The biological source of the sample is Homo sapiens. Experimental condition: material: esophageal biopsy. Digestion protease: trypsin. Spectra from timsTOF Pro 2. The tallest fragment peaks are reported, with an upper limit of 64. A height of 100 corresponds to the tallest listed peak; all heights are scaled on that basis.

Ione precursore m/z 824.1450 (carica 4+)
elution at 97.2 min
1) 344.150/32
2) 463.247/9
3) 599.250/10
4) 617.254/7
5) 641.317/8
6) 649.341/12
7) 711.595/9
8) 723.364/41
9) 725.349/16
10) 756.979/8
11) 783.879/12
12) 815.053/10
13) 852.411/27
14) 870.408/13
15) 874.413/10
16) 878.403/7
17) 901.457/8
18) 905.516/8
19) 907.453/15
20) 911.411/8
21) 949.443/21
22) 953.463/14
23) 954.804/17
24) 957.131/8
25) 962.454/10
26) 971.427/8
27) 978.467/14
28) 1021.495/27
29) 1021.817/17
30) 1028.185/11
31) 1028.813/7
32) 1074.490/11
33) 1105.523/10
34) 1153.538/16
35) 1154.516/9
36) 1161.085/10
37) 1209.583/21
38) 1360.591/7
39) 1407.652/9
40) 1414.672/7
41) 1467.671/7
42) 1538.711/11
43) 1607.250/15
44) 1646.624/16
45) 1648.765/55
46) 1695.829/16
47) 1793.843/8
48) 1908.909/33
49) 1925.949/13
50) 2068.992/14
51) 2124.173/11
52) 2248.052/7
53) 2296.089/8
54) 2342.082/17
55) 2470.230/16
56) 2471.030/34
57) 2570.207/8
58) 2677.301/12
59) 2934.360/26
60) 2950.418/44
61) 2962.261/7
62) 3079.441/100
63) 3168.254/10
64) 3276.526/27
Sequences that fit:
- DVEAW(+15.99)FFSKTEELNKEVASNTEM(+15.99)IQTSK (low, 40%)
Neutral mass: 3292.551 Da
Fragment ions: 344.150 [b_3+] | 463.247 [y_4+] | 599.250 [b_5-H2O+] | 617.254 [b_5+] | 723.364 [y_6+] | 852.411 [y_7+] | 911.411 [b_7+] | 953.463 [y_8+] | 1105.523 [b_19-NH3++] | 1154.516 [y_10+] | 1407.652 [b_24-NH3++] | 1467.671 [b_12-H2O+] | 1695.829 [y_15+] | 2068.992 [b_17+] | 2296.089 [y_20+] | 2677.301 [y_23+] | 2950.418 [y_25+] | 3079.441 [y_26+]